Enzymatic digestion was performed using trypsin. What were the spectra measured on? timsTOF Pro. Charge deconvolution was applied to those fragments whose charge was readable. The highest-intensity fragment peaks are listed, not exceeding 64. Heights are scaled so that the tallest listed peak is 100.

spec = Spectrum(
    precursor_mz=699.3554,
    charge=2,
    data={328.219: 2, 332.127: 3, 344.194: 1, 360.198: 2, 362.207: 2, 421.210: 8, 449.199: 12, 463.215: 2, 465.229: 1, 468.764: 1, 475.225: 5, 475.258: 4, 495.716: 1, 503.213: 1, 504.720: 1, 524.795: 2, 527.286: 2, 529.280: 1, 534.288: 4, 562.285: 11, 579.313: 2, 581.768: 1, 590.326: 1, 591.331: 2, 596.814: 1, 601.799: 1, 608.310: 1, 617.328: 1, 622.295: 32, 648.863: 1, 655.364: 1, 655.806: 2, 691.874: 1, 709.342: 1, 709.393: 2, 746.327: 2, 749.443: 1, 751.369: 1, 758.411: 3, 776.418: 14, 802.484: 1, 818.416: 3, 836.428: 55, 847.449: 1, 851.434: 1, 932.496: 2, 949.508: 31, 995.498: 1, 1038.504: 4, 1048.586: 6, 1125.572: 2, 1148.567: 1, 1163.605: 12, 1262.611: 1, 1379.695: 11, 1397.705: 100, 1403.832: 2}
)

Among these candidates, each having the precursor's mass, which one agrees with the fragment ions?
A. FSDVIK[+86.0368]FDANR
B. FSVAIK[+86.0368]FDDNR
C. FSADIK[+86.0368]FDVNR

Answer: A
Number of matched b and y ions: 13 for A, 1 for B and 1 for C.

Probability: 90%
Assigned peaks:
* 332.127 = b3-H2O
* 360.198 = y3
* 362.207 = internal K[+86.0368]F
* 421.210 = a4
* 449.199 = b4
* 475.225 = y4
* 475.258 = y7²⁺
* 524.795 = y8²⁺
* 534.288 = a5
* 562.285 = b5
* 622.295 = y5
* 758.411 = b6-H2O
* 776.418 = b6
* 818.416 = y6-H2O
* 836.428 = y6
* 949.508 = y7
* 1038.504 = b8
* 1048.586 = y8
* 1163.605 = y9
* 1397.705 = precursor